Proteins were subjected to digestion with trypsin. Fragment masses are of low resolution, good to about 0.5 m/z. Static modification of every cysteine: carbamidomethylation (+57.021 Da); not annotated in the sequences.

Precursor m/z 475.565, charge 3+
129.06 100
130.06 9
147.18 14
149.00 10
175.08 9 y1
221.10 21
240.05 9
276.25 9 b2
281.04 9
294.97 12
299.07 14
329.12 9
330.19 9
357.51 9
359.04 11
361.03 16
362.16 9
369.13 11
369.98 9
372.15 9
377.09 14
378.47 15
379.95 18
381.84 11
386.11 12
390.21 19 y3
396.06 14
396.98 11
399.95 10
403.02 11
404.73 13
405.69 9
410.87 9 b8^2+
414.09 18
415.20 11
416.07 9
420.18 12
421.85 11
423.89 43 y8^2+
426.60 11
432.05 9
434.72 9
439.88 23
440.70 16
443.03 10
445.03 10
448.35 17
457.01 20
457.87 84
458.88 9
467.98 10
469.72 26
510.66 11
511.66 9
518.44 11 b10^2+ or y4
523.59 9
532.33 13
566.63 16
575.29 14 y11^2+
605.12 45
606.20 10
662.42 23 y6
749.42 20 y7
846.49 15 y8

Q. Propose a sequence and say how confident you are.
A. M(ox)KESSPSGSKSQR
Posterior probability: 99%

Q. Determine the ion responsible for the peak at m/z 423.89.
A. Ion y8^2+ is the peak at m/z 423.89: the last 8 residues (PSGSKSQR), charge 2+.

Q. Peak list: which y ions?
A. y1, y3, y6, y7, y8 and y11.

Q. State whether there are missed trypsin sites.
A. 2 altogether: after K2 and K10.